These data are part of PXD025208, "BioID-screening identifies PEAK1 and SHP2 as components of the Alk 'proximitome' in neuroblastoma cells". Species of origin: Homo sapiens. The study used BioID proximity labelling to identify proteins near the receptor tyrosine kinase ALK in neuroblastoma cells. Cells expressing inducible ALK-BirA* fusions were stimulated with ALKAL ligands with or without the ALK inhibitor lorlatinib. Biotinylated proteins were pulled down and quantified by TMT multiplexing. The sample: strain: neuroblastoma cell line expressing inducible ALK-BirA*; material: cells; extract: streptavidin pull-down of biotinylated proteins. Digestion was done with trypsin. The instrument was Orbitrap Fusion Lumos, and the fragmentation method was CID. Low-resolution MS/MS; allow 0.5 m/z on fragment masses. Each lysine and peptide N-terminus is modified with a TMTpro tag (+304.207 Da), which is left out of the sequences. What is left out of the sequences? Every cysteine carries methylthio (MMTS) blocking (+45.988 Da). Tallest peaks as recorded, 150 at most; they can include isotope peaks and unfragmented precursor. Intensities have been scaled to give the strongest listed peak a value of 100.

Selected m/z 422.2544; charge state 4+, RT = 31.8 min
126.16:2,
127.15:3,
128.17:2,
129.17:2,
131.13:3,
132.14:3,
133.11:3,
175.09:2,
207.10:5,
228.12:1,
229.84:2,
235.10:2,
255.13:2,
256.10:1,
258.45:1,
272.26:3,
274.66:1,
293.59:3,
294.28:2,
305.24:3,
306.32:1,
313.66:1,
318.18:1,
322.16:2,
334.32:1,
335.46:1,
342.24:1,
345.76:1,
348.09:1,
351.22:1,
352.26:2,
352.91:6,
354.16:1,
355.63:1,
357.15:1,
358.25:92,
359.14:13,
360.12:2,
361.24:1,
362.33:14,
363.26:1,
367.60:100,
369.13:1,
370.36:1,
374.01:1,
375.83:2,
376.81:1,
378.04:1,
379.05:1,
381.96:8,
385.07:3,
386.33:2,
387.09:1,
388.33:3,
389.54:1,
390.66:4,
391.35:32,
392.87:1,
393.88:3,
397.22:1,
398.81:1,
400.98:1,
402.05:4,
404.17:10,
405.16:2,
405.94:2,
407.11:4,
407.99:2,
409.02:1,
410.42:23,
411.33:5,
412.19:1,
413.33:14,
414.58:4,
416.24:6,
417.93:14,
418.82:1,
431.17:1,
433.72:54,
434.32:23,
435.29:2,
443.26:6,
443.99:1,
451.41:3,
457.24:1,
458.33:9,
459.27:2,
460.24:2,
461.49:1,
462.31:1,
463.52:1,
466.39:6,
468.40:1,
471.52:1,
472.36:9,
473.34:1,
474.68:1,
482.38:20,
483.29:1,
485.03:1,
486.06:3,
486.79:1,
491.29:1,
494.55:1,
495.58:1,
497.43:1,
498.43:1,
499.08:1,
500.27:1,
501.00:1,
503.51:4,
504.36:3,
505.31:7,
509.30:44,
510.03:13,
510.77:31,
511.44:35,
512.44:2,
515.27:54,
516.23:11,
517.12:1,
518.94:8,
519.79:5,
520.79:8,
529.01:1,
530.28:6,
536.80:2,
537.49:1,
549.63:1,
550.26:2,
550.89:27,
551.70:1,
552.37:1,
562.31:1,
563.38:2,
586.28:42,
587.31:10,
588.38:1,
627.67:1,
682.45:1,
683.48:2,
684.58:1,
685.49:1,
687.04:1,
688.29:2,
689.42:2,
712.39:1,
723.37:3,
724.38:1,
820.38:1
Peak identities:
* 433.72 = b2++
* 515.27 = y5+
* 586.28 = y6+
* 391.35 = b5+++
* 550.89 = b4++
* 410.42 = b6+++ or y8++
* 434.32 = b1+
* 482.38 = b3++
* 362.33 = y7++
* 417.93 = precursor-H2O++++
* 359.14 = y3+
* 516.23 = y5+ 13C
* 587.31 = y6+ 13C
* 458.33 = y4+
* 472.36 = b8+++
* 272.26 = y2+
* 723.37 = y7+
* 459.27 = y4+ 13C
* 360.12 = y3+ 13C
* 435.29 = b1+ 13C
* 724.38 = y7+ 13C
Putative IDs:
- EKPHAGVSPR (firm)
Elemental formula: C62[13C]14H126N18[15N]4O20
Theoretical neutral mass: 1684.9870 Da
Mass error: +0.9 ppm
Share of listed intensity explained: 39%
Bond coverage: 8 of 9
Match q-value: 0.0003
Source protein: Lysine-specific demethylase 9 (RSBN1, Q5VWQ0)
Taxon: Homo sapiens
Measured neutral mass: 1684.988 Da
Order not shown by the fragments: P9-R10